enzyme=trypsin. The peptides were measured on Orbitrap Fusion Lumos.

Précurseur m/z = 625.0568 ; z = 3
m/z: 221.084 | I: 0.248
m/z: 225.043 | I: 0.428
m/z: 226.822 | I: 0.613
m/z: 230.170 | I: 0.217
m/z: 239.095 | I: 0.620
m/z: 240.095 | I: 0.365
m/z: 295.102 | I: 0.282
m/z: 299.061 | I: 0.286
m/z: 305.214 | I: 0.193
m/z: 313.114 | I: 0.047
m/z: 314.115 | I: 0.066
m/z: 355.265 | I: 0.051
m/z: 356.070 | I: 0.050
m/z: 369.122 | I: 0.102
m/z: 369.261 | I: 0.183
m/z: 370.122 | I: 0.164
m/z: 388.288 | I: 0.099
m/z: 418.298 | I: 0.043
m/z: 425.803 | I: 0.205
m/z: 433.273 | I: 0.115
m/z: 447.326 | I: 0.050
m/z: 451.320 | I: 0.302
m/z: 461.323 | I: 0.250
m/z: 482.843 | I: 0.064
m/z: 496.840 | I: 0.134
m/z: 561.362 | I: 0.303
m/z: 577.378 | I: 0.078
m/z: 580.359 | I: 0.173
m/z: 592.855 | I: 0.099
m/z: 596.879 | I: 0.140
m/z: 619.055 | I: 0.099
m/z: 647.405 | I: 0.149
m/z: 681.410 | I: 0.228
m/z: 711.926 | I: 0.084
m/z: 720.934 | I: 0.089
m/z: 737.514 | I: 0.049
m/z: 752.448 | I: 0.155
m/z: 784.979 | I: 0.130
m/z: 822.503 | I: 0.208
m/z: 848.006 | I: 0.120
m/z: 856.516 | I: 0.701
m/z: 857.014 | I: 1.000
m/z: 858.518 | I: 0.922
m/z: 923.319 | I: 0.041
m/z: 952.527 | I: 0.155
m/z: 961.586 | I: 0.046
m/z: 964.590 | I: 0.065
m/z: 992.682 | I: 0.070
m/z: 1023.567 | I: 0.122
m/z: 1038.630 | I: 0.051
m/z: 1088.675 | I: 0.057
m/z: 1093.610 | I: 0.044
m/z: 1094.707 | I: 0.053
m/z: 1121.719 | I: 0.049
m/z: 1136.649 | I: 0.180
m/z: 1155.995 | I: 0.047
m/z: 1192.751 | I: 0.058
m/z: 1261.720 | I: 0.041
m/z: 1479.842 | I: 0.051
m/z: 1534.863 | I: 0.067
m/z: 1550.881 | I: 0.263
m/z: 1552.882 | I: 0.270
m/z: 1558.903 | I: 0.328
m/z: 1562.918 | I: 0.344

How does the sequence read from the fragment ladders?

A neutral mass of 1872.149 Da follows from the precursor at m/z 625.0568 with charge 3+.

Here is the y series, read from the C-terminus and starting from water plus a proton (19.018):
y1 451.320: +432.302 = K(+304.21)
y2 580.359: +129.039 = E
y3 681.410: +101.051 = T
y4 752.448: +71.038 = A
y6 952.527: +200.079 = a gap that fits A + E, or C + P (order open)
y7 1023.567: +71.040 = A
y8 1136.649: +113.082 = L/I
Step from the last y ion to MH+: 736.51 = K(+304.21) with the terminal +304.21

b ions read from the N-terminal end; the starting point is a proton (1.007):
b1 737.514: +736.507 = K(+304.21) with the terminal +304.21
b 992.682: +255.168 = a gap that fits R + V (order open)
b 1121.719: +129.037 = E
b 1192.751: +71.032 = A
From the final b ion to the full peptide (MH+, water subtracted): 662.39 = a gap that this step does not resolve

From b 992.682, y 952.527 and the neutral mass: 71.05 = A

For the matched peptide, [TMTpro]-K[TMTpro]LAAEATEK[TMTpro], the calculated mass is 1872.150 Da. Telling L from I takes more than these masses.

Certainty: 0.99
Peaks accounted for: 451.32 [y1 +K[TMTpro]], 580.36 [y2 +E], 681.41 [y3 +T], 752.45 [y4 +A], 952.53 [y6 +AE], 1023.57 [y7 +A], 1136.65 [y8 +L], 737.51 [b1 +[TMTpro]-K[TMTpro]], 369.26 [b1(2+)], 425.80 [b2(2+) +L], 461.32 [b3(2+) +A], 992.68 [b4 +A], 496.84 [b4(2+)], 1121.72 [b5 +E], 561.36 [b5(2+)], 1192.75 [b6 +A], 596.88 [b6(2+)], 647.41 [b7(2+) +T], 711.93 [b8(2+) +E], 619.06 [prec-H2O(3+)], 305.21 [tag ion]